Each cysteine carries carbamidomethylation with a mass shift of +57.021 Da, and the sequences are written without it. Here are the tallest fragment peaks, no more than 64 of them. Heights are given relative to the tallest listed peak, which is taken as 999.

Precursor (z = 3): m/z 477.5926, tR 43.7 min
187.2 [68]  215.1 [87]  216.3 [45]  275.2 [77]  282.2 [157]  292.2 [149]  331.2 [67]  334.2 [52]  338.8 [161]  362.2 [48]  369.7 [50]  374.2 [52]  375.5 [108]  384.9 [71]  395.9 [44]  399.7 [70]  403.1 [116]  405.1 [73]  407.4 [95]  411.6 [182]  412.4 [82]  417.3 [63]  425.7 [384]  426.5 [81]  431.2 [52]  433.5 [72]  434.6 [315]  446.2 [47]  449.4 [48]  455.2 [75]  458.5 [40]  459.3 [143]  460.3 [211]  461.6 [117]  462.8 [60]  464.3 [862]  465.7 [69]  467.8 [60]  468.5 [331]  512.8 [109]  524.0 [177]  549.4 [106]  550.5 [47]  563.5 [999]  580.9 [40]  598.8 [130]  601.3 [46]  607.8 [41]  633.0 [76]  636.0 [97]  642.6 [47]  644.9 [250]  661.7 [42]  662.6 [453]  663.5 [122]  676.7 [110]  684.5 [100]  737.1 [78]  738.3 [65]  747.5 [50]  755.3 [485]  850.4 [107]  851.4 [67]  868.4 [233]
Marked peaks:
ion	m/z
y3+	407.4
y4+	464.3
y5+	563.5
y5++	282.2
y6++	338.8
y7+	747.5
y7++	374.2
y10++	524.0
y11++	580.9
y13++	644.9
b8+	684.5
b9+	755.3
b10+	868.4
b10++	434.6
b12++	512.8
y13-H2O++	636.0
b6-NH3+	455.2
b10-H2O+	850.4
b10-H2O++	425.7
Possible peptides:
1. AAAGNSPDAIVGFIK	near certain
PTMs: none | Calculated monoisotopic mass: 1429.7565 Da | Share of listed intensity explained: 53% | Backbone bonds with an ion: 8 of 14 | Residues whose order the peaks leave open: A3-G4, S6-D8, F13-K15

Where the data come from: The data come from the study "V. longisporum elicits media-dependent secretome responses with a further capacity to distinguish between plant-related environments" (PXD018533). Source species: Verticillium longisporum. The digest was prepared with trypsin. Acquisition: CID on LTQ Orbitrap Velos. Fragment m/z values are accurate only to about 0.5.